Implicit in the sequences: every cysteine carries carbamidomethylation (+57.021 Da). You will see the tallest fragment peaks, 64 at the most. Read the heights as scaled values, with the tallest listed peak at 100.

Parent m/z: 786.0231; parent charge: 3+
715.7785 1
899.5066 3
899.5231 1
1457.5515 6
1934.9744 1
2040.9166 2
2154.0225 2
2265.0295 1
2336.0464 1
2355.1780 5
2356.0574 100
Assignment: SDIEIAQECEMLPITQIAEK + a calcium ion in place of two protons (+37.947 Da) (site open) 0.40
Ions assigned:
2356.0574 p
1457.5515 b12
2154.0225 y18
2040.9166 y17
899.5231 y8

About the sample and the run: Digestion protease: trypsin.